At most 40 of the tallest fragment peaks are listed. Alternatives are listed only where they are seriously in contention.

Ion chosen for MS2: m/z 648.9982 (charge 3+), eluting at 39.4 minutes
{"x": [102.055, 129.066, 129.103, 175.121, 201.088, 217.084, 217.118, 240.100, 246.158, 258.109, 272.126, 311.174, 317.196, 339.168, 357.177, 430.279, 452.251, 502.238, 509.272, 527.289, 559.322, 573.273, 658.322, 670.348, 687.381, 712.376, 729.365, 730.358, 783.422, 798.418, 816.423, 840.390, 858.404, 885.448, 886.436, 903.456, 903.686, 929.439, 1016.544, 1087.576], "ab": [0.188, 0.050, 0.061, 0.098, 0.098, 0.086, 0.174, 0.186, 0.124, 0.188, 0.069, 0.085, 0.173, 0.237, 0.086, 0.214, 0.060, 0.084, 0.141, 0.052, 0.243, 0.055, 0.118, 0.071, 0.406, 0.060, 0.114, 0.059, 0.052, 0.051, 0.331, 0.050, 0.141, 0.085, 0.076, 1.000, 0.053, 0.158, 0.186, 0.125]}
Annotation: a1 102.055, y1 175.121, int(AE) 201.088, int(SE) 217.084, b2-H2O 240.100, y2 246.158, b2 258.109, int(AEA) 272.126, y3 317.196, b3-H2O 339.168, b3 357.177, y4 430.279, b4-H2O 452.251, b5-H2O 509.272, b5 527.289, y5 559.322, b6 658.322, y6-NH3 670.348, y6 687.381, b7 729.365, y7-H2O 798.418, y7 816.423, b8-H2O 840.390, b8 858.404, y8-H2O 885.448, y8-NH3 886.436, y8 903.456, b9 929.439, y9 1016.544, y10 1087.576
Proposed peptide: EQVLGMAEAISEQELAAR
Confidence: secure, 99%
Modifications: none
Intensity explained: 88%
Bond coverage: 15 of 17
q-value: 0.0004

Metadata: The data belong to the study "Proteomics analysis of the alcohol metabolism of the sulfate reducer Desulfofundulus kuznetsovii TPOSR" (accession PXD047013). Sample species: Desulfofundulus sp. TPOSR. Sample details: strain: TPOSR (DSM 110707); genome: GCF_011393055.1; material: cells; time: mid-exponential phase. Digested with trypsin. The instrument in this experiment was Orbitrap Exploris 480; ions were fragmented by HCD.